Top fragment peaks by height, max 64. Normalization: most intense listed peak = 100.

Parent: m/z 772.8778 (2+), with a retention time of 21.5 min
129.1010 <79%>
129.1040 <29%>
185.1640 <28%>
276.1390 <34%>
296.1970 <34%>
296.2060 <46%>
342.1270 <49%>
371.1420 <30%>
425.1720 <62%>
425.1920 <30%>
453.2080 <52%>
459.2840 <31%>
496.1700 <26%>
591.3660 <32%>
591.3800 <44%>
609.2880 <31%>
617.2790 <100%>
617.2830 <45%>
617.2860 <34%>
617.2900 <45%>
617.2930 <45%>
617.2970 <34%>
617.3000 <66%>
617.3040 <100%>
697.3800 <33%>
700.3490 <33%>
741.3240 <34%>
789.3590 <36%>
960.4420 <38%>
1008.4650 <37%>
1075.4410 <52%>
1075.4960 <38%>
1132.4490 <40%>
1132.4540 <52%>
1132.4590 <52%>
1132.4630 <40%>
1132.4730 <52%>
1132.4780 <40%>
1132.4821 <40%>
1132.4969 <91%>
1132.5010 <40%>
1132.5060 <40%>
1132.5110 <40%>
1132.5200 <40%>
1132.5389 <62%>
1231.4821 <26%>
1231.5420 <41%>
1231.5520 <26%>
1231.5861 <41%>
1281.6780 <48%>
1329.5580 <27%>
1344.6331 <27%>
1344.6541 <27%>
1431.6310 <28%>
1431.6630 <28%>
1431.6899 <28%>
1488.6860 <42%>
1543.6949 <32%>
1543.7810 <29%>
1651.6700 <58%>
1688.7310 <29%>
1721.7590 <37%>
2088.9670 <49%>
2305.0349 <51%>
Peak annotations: 296.1970 b(3)-H2O | 617.2900 y(5) | 700.3490 b(7) | 960.4420 y(8) | 1075.4410 y(9) | 1132.4730 y(10) | 1231.5420 y(11) | 1344.6331 y(12) | 1431.6630 y(13)
Likeliest peptide: ISLVGDDLDPERES
Probability: 90%
Mods: none
Elemental formula: C64H105N17O27
Precursor error: +2.9 ppm
Intensity explained: 13%
Cleavages seen: 8 of 13
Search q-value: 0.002
Measured neutral mass: 1543.741 Da
Residues the ladder does not order: L8-D9, P10-S14

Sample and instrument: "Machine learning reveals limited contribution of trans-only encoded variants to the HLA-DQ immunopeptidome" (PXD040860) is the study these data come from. The sample is from Homo sapiens. The sample: run type: fraction series; strain: IHW09023; material: HLA-homozygous B lymphoblastoid cells; medium: RPMI with 15% fetal bovine serum and sodium pyruvate; extract: HLA-DQ-bound peptides (SPVL3 antibody affinity eluate); fraction: RP-HPLC fraction 21. Was there a digestion step? No, the peptides were measured without protease treatment. Instrument: TripleTOF 5600.